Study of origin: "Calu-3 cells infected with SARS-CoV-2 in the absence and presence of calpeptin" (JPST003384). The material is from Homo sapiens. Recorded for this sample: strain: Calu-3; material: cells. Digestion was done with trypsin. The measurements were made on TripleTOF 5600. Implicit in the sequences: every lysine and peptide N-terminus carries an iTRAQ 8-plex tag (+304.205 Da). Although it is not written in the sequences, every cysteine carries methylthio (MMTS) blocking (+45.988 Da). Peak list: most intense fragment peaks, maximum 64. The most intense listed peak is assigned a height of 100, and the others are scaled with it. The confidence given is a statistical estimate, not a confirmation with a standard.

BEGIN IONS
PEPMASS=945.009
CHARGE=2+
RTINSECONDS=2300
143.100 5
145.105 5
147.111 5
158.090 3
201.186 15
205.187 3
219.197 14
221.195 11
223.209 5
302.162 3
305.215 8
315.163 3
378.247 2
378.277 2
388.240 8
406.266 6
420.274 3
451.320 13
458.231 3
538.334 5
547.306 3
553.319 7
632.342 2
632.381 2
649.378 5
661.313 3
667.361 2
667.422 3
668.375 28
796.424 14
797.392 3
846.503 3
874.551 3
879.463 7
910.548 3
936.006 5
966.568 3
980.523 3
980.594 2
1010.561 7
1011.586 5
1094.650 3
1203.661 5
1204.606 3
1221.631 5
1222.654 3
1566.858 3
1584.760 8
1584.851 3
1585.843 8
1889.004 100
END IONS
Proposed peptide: TFDQLTPDESK (99%)
Modified residues: only the fixed ones | Calculated mass: 1888.0039 Da | Intensity explained: 22% | Bonds covered: 6 of 10 | Precursor neutral mass: 1888.003 Da
Interpreted peaks: 305.22 = cleaved tag | 406.27 = b1 | 451.32 = y1 | 547.31 = y7++ | 553.32 = b2 | 649.38 = y3-H2O | 796.42 = b4 | 879.46 = y5 | 936.01 = precursor-H2O++ | 980.52 = y6 | 1010.56 = b6 | 1203.66 = y8-H2O | 1204.61 = b8-H2O